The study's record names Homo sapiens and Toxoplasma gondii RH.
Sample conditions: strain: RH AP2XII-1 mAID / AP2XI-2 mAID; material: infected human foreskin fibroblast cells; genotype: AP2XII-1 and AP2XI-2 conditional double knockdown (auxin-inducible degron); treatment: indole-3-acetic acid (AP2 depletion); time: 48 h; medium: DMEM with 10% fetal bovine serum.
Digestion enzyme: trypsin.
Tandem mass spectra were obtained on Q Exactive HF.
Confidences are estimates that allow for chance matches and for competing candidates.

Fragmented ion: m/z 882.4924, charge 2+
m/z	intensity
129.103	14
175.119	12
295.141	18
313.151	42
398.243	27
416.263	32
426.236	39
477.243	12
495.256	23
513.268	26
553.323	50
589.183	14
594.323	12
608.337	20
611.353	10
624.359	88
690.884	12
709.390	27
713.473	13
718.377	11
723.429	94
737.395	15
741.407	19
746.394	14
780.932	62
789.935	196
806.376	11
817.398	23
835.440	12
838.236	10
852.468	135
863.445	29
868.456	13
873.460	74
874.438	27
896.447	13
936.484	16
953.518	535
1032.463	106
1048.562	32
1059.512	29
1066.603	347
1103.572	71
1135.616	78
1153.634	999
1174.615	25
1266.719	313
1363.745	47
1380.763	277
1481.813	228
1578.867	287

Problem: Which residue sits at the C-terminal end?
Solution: Arginine [R].

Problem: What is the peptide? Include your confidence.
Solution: GKPTNLSITEVAHGLAR
Estimated probability: 0.99
Could also be: n/a

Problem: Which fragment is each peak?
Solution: 1153.634 y11, 953.518 y9, 1066.603 y10, 1266.719 y12, 1578.867 y15, 1380.763 y13, 1481.813 y14, 789.935 y15 2+, 852.468 y8, 723.429 y7, 624.359 y6, 1135.616 y11-H2O, 780.932 y15-H2O 2+, 553.323 y5, 1363.745 y13-NH3, 313.151 int(PTN), 426.236 int(PTNL), 416.263 y4, 513.268 int(PTNLS), 741.407 y14 2+, 295.141 int(PTN-H2O), 936.484 y9-NH3, 175.119 y1, 594.323 b6-NH3, 690.884 y13 2+, 835.440 y8-NH3, 611.353 b6

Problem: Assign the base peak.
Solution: m/z 1153.634 is due to y11, that is, the last 11 residues (SITEVAHGLAR), charge 1+.

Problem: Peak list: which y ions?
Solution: y1, y4, y5, y6, y7, y8, y9, y10, y11, y12, y13, y14 and y15.